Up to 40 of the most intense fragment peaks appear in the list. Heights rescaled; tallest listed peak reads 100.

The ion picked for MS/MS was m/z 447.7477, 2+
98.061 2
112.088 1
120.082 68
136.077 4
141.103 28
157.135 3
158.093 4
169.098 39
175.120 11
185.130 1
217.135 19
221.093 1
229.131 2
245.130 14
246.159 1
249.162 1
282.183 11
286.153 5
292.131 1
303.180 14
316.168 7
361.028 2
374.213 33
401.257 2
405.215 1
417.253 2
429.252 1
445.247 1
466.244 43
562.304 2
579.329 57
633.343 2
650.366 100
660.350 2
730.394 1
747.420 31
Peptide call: FPALYGAR [very high, 99%]
Modifications: none; Precursor mass error: +5.5 ppm; Backbone bonds with an ion: 7 of 7; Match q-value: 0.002; Neutral mass: 893.481 Da; Cleavage: one end was not made by the enzyme; Residues whose order the peaks leave open: none
What each peak is: 112.088 is Imm-R-NH3, 120.082 is Imm-F, 136.077 is Imm-Y, 141.103 is int. PA-CO, 157.135 is int. AL-CO, 158.093 is y1-NH3+, 169.098 is int. PA, 175.120 is y1+, 185.130 is int. AL, 217.135 is a2+, 221.093 is int. YG, 229.131 is y2-NH3+, 245.130 is b2+, 246.159 is y2+, 282.183 is int. PAL, 286.153 is y3-NH3+, 292.131 is int. YGA, 303.180 is y3+, 316.168 is b3+, 374.213 is y7++, 401.257 is a4+, 405.215 is int. ALYG, 429.252 is b4+, 445.247 is int. PALY, 466.244 is y4+, 562.304 is y5-NH3+, 579.329 is y5+, 633.343 is y6-NH3+, 650.366 is y6+, 730.394 is y7-NH3+, 747.420 is y7+

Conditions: The biological source of the sample is Bombyx mori. Experimental condition: material: whole animal; time: egg, freshly laid (white); stage: egg. The proteins were cleaved with trypsin. Run on Orbitrap Exploris 480, fragmented with HCD.